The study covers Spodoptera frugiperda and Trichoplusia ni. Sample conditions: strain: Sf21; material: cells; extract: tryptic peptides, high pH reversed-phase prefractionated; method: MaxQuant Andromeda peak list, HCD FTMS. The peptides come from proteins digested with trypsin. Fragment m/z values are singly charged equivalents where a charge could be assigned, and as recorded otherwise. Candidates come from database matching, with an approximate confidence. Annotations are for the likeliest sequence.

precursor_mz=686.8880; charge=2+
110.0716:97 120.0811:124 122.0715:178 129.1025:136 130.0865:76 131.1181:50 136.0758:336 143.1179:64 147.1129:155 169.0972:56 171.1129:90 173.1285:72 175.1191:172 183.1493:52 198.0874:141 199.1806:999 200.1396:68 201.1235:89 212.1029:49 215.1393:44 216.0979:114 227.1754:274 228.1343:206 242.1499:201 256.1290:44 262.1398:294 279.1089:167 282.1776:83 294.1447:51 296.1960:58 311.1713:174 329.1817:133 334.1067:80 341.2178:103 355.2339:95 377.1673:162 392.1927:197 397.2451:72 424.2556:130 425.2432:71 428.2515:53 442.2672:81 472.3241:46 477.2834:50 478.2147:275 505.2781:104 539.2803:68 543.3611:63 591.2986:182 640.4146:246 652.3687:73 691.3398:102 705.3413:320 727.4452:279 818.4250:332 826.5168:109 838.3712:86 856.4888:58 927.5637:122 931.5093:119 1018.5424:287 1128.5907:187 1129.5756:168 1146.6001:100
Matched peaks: y1-H2O (129.1025), y1-NH3 (130.0865), y1 (147.1129), SI-CO internal (173.1285), QS-H2O internal (198.0874), a2 (199.1806), IN-CO internal (200.1396), SI internal (201.1235), LT internal (215.1393), QS internal (216.0979), b2 (227.1754), IN internal (228.1343), IQ internal (242.1499), y2 (262.1398), IQS-H2O internal (311.1713), IQS internal (329.1817), IIN internal (341.2178), b3 (355.2339), y3 (377.1673), b4-H2O (424.2556), b4-NH3 (425.2432), SIIN internal (428.2515), b4 (442.2672), y4 (478.2147), y5 (591.2986), y6 (705.3413), y7 (818.4250), y8 (931.5093), y9 (1018.5424), y10-H2O (1128.5907), y10-NH3 (1129.5756), y10 (1146.6001)
Putative peptide: IIQSIINLTDDK
Match confidence: secure
Elemental formula: C60H105N15O21; Error: +0.4 ppm; Share of listed intensity explained: 63%; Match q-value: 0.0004; Species: Spodoptera frugiperda; Observed mass: 1371.761 Da; Stretches of unproven order: none